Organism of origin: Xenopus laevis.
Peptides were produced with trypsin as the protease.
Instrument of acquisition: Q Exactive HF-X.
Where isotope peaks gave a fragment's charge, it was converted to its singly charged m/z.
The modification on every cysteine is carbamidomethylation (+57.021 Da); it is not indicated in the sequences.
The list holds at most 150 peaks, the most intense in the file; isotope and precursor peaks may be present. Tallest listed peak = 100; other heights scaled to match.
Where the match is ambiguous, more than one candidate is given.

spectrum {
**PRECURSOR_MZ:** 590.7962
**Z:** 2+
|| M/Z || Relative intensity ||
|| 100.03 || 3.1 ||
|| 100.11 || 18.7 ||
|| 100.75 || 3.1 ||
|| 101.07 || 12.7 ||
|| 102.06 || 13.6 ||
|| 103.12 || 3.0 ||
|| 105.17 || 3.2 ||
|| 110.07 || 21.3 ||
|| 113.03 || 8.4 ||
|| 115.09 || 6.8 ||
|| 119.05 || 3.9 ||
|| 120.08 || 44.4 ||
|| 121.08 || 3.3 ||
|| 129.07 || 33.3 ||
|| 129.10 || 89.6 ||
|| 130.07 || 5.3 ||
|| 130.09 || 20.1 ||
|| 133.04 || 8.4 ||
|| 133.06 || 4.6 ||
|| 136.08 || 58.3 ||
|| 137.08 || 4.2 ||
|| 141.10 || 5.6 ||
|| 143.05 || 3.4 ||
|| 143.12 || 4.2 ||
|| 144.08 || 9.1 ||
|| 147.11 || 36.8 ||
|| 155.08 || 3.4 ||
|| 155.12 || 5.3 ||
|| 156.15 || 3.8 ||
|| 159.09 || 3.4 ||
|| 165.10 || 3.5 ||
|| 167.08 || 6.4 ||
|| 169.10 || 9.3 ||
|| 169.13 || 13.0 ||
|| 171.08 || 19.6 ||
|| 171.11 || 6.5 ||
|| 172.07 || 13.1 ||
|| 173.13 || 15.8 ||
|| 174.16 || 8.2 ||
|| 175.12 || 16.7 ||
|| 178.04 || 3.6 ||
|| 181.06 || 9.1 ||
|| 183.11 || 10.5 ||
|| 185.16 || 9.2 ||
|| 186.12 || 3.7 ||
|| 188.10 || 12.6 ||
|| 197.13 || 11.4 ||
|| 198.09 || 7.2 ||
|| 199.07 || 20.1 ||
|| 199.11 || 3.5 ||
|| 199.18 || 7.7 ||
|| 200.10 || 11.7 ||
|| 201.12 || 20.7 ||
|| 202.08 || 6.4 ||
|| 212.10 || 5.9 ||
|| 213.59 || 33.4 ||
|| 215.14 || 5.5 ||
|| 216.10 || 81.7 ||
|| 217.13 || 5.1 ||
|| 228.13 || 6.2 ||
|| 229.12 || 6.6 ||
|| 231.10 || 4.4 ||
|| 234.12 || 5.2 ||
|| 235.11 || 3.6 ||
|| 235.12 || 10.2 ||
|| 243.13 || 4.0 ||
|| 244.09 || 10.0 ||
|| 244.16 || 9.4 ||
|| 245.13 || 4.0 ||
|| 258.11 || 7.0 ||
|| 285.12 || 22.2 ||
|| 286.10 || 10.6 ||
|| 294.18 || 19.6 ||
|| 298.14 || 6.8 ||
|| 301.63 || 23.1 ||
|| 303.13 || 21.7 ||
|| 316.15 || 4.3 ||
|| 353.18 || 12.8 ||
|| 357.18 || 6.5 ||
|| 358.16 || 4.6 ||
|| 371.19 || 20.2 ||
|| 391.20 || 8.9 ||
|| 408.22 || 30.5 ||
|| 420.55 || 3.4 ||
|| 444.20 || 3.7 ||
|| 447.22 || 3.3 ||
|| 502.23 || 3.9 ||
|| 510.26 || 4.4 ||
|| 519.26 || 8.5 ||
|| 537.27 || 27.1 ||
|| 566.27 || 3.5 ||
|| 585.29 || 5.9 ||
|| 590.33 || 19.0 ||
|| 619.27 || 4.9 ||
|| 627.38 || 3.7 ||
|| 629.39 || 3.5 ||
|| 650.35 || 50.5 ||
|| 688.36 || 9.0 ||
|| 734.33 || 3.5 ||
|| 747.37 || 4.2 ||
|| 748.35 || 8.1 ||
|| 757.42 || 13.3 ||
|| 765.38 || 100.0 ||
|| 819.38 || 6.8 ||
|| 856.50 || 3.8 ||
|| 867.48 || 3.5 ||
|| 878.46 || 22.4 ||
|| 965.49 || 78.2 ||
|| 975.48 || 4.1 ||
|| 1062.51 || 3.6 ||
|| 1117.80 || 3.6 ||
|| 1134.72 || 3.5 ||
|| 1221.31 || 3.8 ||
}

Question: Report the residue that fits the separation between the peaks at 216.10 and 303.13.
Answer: They sit 87.03 apart, and that matches serine (S) (residue mass 87.03).

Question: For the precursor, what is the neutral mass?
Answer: 1179.578 Da [(m/z − 1.00728) × 2].

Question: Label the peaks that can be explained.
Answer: 147.11 is y1 +K | 294.18 is y2 +F | 408.22 is y3 +N | 537.27 is y4 +E | 650.35 is y5 +L | 765.38 is y6 +D | 878.46 is y7 +L | 965.49 is y8 +S | 216.10 is b2 +TN | 303.13 is b3 +S | 129.10 is y1-H2O | 130.09 is y1-NH3 | 391.20 is y3-NH3 | 519.26 is y4-H2O | 747.37 is y6-H2O | 748.35 is y6-NH3 | 1062.51 is y9-NH3 | 198.09 is b2-H2O | 199.07 is b2-NH3 | 285.12 is b3-H2O | 286.10 is b3-NH3 | 188.10 is a2 | 173.13 is internal SL-CO | 183.11 is internal SL-H2O | 201.12 is internal SL | 202.08 is internal NS | 215.14 is internal LE-CO | 229.12 is internal LD | 243.13 is internal LE | 244.09 is internal EN | 298.14 is internal SLD-H2O | 316.15 is internal SLD | 357.18 is internal LEN | 358.16 is internal DLE | 102.06 is immonium E | 120.08 is immonium F | 121.08 is immonium F isotope

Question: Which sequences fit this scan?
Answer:
1. TNSLDLENFK 99%

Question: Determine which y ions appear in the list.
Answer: y1, y2, y3, y4, y5, y6, y7 and y8.